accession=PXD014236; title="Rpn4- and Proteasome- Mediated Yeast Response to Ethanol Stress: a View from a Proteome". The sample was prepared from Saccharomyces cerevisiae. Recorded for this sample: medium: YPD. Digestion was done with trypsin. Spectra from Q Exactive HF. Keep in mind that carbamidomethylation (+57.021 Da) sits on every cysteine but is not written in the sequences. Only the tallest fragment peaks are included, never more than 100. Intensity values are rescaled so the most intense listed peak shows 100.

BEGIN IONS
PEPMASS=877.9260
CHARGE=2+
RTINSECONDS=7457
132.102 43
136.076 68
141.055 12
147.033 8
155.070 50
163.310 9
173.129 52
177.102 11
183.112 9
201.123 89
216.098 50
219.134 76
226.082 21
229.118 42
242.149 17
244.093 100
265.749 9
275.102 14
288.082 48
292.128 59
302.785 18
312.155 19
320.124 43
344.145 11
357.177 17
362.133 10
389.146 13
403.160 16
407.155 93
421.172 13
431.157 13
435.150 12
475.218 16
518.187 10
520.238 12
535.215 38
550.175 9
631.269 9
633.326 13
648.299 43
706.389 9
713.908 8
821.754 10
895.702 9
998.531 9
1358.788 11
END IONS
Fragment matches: 132.102 [y1] | 136.076 [imm Y] | 201.123 [y2-18] | 216.098 [a2] | 219.134 [y2] | 226.082 [b2-18] | 229.118 [int. LD] | 242.149 [int. QL] | 244.093 [b2] | 288.082 [int. DDG] | 292.128 [int. YQ] | 320.124 [int. DGF] | 344.145 [int. DID] | 389.146 [b3-18] | 403.160 [int. EYQ-18] | 407.155 [b3] | 421.172 [int. EYQ] | 435.150 [int. DDGF] | 518.187 [b4-17] | 535.215 [b4] | 631.269 [b5-17] | 633.326 [y6-18] | 648.299 [b5]
Top candidate: NEYQLLDIDDGFLSL (confidence 90%)
Mods: none
Calculated mass: 1753.8410 Da
Protein match: Eukaryotic translation initiation factor 5A-1 (HYP2, P23301)
Residues: 88-102
Precursor neutral mass: 1753.837 Da
Residues the ladder does not order: N1-E2, L6-L13